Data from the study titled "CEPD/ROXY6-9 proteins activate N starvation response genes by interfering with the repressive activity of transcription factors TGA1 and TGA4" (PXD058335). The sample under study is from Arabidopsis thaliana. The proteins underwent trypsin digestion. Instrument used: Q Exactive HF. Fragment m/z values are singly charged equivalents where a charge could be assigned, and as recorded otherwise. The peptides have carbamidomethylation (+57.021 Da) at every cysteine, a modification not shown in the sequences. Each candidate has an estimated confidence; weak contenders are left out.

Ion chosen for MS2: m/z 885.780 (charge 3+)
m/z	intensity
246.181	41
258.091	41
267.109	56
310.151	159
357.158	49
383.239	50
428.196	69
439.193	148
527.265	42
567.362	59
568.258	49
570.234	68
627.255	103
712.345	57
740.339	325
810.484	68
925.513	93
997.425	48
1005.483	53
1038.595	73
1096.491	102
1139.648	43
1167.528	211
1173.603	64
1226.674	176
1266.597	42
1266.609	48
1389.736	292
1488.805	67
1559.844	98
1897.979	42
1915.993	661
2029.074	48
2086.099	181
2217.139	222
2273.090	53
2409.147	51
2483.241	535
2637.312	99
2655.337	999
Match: TAHEMGIPCVAVYSTIDKDALHVK (99%)
Chemical formula: C116H187N31O36S2; Calculated mass: 2654.3196 Da; Share of listed intensity explained: 95%; Measured neutral mass: 2654.318 Da; Order not fixed by the main ion series: T1-A2, P8-C9, K18-D19, A20-L21, V23-K24
Fragment matches:
246.18	y2
258.09	internal-PC
267.11	internal-HE
310.15	b3
357.16	internal-PCV
383.24	y3
428.20	internal-GIPC
439.19	b4
527.27	internal-PCVAV
567.36	y5
570.23	b5
627.26	b6
712.35	a7
740.34	b7
810.48	y7
925.51	y8
997.43	b9
1038.60	y9
1096.49	b10
1139.65	y10
1167.53	b11
1173.60	y21++
1226.67	y11
1266.60	b12
1389.74	y12
1488.81	y13
1559.84	y14
1897.98	y17-H2O
1915.99	y17
2029.07	y18
2086.10	y19
2217.14	y20
2273.09	b21
2483.24	y22
2655.34	prec